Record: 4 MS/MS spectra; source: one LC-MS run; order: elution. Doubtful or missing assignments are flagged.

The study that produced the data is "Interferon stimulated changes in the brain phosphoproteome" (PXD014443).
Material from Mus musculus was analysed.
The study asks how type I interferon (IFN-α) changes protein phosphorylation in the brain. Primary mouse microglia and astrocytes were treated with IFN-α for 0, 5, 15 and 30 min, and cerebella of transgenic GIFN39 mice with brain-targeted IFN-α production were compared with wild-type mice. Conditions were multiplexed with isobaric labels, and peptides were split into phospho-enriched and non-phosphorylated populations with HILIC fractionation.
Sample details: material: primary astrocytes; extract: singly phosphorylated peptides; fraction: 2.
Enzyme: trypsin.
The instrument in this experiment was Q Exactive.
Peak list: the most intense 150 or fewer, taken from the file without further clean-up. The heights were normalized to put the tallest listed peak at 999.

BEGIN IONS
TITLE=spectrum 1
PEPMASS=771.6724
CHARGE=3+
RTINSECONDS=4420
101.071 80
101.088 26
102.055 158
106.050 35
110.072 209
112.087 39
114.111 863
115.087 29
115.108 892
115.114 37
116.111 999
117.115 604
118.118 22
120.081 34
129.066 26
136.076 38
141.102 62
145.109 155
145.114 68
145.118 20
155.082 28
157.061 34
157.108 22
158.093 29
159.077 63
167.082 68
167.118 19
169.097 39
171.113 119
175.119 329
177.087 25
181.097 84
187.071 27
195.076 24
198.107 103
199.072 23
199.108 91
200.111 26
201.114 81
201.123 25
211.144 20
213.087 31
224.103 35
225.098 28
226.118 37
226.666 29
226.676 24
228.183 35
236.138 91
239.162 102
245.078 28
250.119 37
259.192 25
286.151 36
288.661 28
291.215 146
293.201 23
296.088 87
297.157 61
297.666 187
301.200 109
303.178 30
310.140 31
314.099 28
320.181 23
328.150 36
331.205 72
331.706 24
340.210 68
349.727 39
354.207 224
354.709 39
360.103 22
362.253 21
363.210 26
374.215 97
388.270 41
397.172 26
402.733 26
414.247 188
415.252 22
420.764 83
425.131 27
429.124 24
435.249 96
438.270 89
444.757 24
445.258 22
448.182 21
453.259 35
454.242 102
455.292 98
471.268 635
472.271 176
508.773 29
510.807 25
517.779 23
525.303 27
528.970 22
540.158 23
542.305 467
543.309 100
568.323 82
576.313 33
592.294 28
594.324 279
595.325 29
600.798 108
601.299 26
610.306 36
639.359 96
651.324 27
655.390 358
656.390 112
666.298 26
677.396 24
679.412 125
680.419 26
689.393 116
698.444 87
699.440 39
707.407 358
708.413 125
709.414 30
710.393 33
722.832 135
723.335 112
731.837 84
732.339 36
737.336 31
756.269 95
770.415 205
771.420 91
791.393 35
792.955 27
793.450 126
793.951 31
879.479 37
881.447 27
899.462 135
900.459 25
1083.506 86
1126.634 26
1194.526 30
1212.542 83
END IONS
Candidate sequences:
1. (itraq4)-RHSS(ph)LPTES(ph)DEDIAPAQR (prob. 0.98)
Modifications: an iTRAQ 4-plex tag on the N-terminus, phosphorylation on S4 and phosphorylation on S9
Chemical formula: C86[13C]3H147N28[15N]O39P2
Mass error: -0.2 ppm
Peak assignments: reporter (116.111), reporter (115.108), reporter (114.111), y4 (471.268), reporter (117.115), y5 (542.305), y6 (655.390), b5-98 (707.407), y1 (175.119), b4-98 (594.324), b5-98^2 (354.207), Imm-H (110.072), b4-98^2 (297.666), y4 iso1 (472.271), Imm-E (102.055), intact tag (145.109), y8 (899.462), b5-98 iso1 (708.413), internal PT-28 (171.113), y6 iso1 (656.390), y4-17 (454.242), y5 iso1 (543.309), y3 (374.215), internal PT (199.108), y4^2 (236.138), b2 (438.270), y10-98 (1083.506), internal PT-18 (181.097), y11-98 (1212.542), Imm-Q (101.071), internal AP-28 (141.102), internal PAQ (297.157), Imm-R-17 (112.087), b5-98^2 iso1 (354.709), internal AP (169.097), reporter (115.114), y2-17 (286.151), internal PTE (328.150), b7-98^2 (453.259), internal PTE-18 (310.140), y2 (303.178), b5-98 iso2 (709.414), b4-98 iso1 (595.325), y1-17 (158.093), internal DE (245.078), internal HS (225.098), b3 (525.303), y8-18 (881.447), b6-98^2 (402.733), internal PT iso1 (200.111), y8 iso1 (900.459), b8-98^2 (517.779), y1-18 (157.108), reporter iso1 (118.118), internal DED (360.103), internal LP (211.144)

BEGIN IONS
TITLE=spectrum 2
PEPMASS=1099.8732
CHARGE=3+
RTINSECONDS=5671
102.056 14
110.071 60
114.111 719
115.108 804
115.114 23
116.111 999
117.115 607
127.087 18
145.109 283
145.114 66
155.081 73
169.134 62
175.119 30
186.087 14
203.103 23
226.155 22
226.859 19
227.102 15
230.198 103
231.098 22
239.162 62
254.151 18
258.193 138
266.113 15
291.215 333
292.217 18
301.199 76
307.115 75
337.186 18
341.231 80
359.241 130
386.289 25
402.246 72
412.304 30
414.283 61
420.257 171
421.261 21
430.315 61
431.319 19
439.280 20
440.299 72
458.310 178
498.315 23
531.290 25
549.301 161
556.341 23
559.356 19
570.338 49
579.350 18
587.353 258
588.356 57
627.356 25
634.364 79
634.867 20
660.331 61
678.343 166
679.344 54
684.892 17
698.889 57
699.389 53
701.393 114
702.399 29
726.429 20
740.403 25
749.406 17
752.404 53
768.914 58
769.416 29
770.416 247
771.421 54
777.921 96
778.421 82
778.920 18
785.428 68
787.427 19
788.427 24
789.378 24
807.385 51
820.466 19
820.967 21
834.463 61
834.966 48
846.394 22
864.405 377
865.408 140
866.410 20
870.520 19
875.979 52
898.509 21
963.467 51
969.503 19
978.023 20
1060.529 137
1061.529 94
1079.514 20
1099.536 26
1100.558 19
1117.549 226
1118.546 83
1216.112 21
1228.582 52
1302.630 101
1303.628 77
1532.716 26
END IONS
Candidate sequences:
1. (itraq4)-LTVENS(ph)PK(itraq4)QETGITEGQGPVGEEEEK(itraq4) (prob. 0.99)
Modifications: an iTRAQ 4-plex tag on the N-terminus, phosphorylation on S6, an iTRAQ 4-plex tag on K8 and an iTRAQ 4-plex tag on K26
Chemical formula: C128[13C]9H226N34[15N]3O54P
Mass error: -1.5 ppm
Peak assignments: reporter (116.111), reporter (115.108), reporter (114.111), reporter (117.115), y6 (864.405), y1 (291.215), intact tag (145.109), b4 (587.353), b6-98 (770.416), y9 (1117.549), b3 (458.310), y2 (420.257), y4 (678.343), y3 (549.301), y6 iso1 (865.408), b1 (258.193), y8 (1060.529), b2 (359.241), b5 (701.393), a1 (230.198), y11 (1302.630), b12-98^2 (777.921), y8 iso1 (1061.529), y9 iso1 (1118.546), b12-98^2 iso1 (778.421), b2-18 (341.231), b9-98^2 (634.364), y11 iso1 (1303.628), internal GP (155.081), y2-18 (402.246), b3-18 (440.299), internal PK(itraq4)QETG (785.428), y4-18 (660.331), b13-98^2 (834.463), a3 (430.315), b10-98^2 (698.889), b4 iso1 (588.356), b6-98 iso1 (771.421), y4 iso1 (679.344), b10-98^2 iso1 (699.389), y10-17 (1228.582), y5 (807.385), y7 (963.467), b8-98^2 (570.338), b13-98^2 iso1 (834.966), b5 iso1 (702.399), y13 (1532.716), y3-18 (531.290), internal PK(itraq4)QE (627.356), y5-18 (789.378), internal ET-28 (203.103), internal PK(itraq4)Q (498.315), reporter (115.114), internal ET (231.098), y6-18 (846.394), y2 iso1 (421.261), b16-98^2 (978.023), b9-98^2 iso1 (634.867), y6 iso2 (866.410), a3 iso1 (431.319), a4 (559.356), b12-98^2 iso2 (778.920), internal GP-28 (127.087), internal GPV (254.151), y1 iso1 (292.217), b11-98^2 (749.406), internal GQ (186.087), Imm-E (102.056)

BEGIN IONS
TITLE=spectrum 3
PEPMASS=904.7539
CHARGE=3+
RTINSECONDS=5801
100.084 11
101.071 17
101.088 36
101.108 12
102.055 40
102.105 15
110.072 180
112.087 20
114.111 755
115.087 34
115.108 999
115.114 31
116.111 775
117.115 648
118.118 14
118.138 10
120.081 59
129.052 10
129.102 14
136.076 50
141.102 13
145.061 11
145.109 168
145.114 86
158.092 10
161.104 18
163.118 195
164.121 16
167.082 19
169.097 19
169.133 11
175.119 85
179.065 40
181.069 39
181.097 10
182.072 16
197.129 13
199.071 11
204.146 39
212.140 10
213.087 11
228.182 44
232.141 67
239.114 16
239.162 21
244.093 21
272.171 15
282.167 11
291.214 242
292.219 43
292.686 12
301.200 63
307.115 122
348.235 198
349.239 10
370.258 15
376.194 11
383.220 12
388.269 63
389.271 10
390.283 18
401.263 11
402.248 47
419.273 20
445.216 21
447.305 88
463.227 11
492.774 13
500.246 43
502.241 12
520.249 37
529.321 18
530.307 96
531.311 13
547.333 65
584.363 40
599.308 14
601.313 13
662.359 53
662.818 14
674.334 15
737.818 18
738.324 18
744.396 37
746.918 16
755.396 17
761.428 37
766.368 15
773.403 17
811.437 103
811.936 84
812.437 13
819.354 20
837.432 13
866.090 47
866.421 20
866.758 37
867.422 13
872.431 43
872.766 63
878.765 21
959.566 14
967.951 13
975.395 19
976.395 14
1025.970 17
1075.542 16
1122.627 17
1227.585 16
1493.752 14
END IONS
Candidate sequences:
1. (itraq4)-SSGSGS(ph)SMADERVDYVVVDQQK(itraq4) (prob. 0.55)
2. (itraq4)-SSGSGSS(ph)MADERVDYVVVDQQK(itraq4) (prob. 0.40)
Peak assignments (best match): reporter (115.108), reporter (116.111), reporter (114.111), reporter (117.115), y1 (291.214), intact tag (145.109), y12^2 (811.437), y3-17 (530.307), y12^2 iso1 (811.936), b1 (232.141), y3 (547.333), y4 (662.359), Imm-Y (136.076), y2-17 (402.248), y1 iso1 (292.219), internal DERV (500.246), Imm-E (102.055), a1 (204.146), b5 (520.249), y5-17 (744.396), y5 (761.428), reporter (115.114), b4-18 (445.216), y2 (419.273), Imm-R-17 (112.087), y3-18 (529.321), y8 (1122.627), Imm-Q (101.071), y11^2 (746.918), y7 (959.566), reporter iso1 (118.118), y3-17 iso1 (531.311), y12^2 iso2 (812.437), b5-18 (502.241), b3 (376.194), b4 (463.227), y2-18 (401.263)

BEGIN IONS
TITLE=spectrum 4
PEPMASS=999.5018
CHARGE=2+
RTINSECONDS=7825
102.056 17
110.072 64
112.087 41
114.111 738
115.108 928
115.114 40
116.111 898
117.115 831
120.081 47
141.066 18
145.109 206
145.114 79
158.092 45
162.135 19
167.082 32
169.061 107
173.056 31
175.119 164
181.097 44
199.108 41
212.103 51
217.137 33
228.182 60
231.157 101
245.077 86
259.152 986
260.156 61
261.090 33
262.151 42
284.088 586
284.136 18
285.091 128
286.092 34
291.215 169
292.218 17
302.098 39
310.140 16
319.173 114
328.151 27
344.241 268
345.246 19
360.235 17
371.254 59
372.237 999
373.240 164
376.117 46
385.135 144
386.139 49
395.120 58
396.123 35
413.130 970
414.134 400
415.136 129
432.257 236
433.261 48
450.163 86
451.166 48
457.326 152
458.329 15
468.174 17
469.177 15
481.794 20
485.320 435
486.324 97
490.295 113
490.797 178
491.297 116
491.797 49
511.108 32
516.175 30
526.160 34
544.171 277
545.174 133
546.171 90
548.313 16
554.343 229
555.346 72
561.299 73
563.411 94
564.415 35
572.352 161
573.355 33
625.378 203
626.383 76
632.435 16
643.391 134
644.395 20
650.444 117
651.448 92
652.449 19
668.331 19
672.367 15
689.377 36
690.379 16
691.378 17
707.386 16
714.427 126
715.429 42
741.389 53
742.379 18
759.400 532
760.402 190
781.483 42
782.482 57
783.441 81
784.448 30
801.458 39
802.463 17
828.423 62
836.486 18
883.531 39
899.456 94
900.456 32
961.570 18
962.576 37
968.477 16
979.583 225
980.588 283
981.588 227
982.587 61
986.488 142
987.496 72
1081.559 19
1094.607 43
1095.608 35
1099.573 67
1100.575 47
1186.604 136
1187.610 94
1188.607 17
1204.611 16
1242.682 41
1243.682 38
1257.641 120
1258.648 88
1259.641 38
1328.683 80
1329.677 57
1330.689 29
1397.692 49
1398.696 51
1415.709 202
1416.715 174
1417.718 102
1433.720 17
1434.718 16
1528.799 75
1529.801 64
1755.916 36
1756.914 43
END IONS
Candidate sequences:
1. (itraq4)-NIISAASLSAS(ph)PTELGSR (prob. 0.98)
Modifications: an iTRAQ 4-plex tag on the N-terminus and phosphorylation on S11
Chemical formula: C78[13C]3H141N23[15N]O32P
Mass error: -3.1 ppm
Peak assignments: b2 (372.237), b1 (259.152), reporter (115.108), reporter (116.111), reporter (117.115), reporter (114.111), y7 (759.400), b3 (485.320), a2 (344.241), y4 (432.257), b4-18 (554.343), intact tag (145.109), b5-18 (625.378), y15-98 (1415.709), y7 iso1 (760.402), y15-98 iso1 (1416.715), b2 iso1 (373.240), y1 (175.119), b4 (572.352), a3 (457.326), y10-98 (986.488), y12-98 (1186.604), b5 (643.391), b6 (714.427), y13-98 (1257.641), y3 (319.173), y15-98 iso2 (1417.718), a1 (231.157), b3 iso1 (486.324), y12-98 iso1 (1187.610), y9-98 (899.456), y13-98 iso1 (1258.648), b7-18 (783.441), y14-98 (1328.683), b5-18 iso1 (626.383), y16-98 (1528.799), y5 (561.299), b4-18 iso1 (555.346), y10-98 iso1 (987.496), y11-98 (1099.573), y16-98 iso1 (1529.801), y8-98 (828.423), b1 iso1 (260.156), y14-98 iso1 (1329.677), y7-18 (741.389), y4 iso1 (433.261), y11-98 iso1 (1100.575), y1-17 (158.092), internal PT-18 (181.097), y2 (262.151), b6 iso1 (715.429), internal PT (199.108), Imm-R-17 (112.087), reporter (115.114), b7 (801.458), y13-98 iso2 (1259.641), b4 iso1 (573.355), y9-98 iso1 (900.456), b7-18 iso1 (784.448), y14-98 iso2 (1330.689), internal PTE (328.151), b5 iso1 (644.395), a2 iso1 (345.246), y7-17 (742.379), y12-98 iso2 (1188.607), Imm-E (102.056), b7 iso1 (802.463), internal PTE-18 (310.140), a3 iso1 (458.329)